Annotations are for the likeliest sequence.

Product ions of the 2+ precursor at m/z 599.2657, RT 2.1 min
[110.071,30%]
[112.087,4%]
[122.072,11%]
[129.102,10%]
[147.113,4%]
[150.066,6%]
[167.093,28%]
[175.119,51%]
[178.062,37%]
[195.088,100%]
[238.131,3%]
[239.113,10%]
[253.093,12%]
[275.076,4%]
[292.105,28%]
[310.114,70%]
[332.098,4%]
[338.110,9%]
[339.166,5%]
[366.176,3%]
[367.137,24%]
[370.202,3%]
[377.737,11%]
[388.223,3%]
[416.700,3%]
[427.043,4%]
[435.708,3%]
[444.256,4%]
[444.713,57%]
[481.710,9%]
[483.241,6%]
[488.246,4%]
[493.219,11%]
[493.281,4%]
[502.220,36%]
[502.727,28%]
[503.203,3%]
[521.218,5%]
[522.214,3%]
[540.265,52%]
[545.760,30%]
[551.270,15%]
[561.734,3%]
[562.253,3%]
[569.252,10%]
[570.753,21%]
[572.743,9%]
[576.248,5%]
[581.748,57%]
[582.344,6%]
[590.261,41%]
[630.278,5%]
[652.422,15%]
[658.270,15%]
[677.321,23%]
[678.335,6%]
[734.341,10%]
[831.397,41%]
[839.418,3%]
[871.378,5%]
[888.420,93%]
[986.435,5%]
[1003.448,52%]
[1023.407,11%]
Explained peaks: {"110.071": "imm H", "112.087": "imm R-NH3", "167.093": "a2", "175.119": "y1", "195.088": "b2", "253.093": "int HD", "292.105": "b3-H2O", "310.114": "b3", "339.166": "y7++", "367.137": "b4", "444.713": "y10++", "483.241": "y5", "493.219": "y11-H2O++", "502.220": "y11++", "503.203": "b6-H2O", "540.265": "y6", "570.753": "y12++", "590.261": "precursor-H2O++", "630.278": "a7", "658.270": "b7", "677.321": "y7", "734.341": "y8", "831.397": "y9", "888.420": "y10", "1003.448": "y11", "1023.407": "b12"}
Peptide call: GHDGPGHGGGGHR [confident]
Calculated monoisotopic mass: 1196.5184 Da; Precursor error: -1.3 ppm; Share of listed intensity explained: 70%; Taxon: Homo sapiens; Precursor neutral mass: 1196.517 Da; Order taken from the database: G9-H12

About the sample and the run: Sample source (organism): Homo sapiens. Sample conditions: material: cell line; strain: A2780. Enzyme: trypsin. For these spectra the fragmentation method was HCD.